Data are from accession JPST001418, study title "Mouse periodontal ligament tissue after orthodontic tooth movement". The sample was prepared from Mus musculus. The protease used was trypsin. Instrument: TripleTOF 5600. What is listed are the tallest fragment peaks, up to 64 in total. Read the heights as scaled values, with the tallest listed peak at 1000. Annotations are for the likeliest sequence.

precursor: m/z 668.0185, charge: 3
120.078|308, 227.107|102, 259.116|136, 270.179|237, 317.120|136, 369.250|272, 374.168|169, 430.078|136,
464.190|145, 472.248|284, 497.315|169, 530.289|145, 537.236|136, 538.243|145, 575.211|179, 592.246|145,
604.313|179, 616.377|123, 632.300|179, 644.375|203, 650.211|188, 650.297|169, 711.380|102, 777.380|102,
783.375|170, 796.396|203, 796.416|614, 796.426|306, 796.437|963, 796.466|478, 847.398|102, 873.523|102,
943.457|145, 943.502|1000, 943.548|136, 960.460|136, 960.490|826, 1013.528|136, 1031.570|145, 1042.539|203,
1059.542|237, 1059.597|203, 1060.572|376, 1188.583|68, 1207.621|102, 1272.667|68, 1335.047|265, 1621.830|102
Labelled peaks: 796.426 is y6; 943.502 is y7 +F; 472.248 is y7++; 270.179 is b3 +IGV; 369.250 is b4 +V; 497.315 is b5 +Q; 644.375 is b6 +F; 960.490 is b9 +SND; 1059.542 is b10 +V; 943.457 is b9-NH3; 1042.539 is b10-NH3; 1188.583 is b11-H2O; 616.377 is a6; 537.236 is PEFY internal; 120.078 is imm. F
Call: IGVVQFSNDVFPEFYLK - highly likely, 90%
Modified residues: none
Chemical formula: C97H140N20O26
Cleavages seen: 7 of 16
Protein match: Collagen alpha-3(VI) chain (Col6a3, E9PWQ3)
Location: 1472-1488
Organism: Mus musculus
Residues the ladder does not order: I1-V3, S7-D9, P12-K17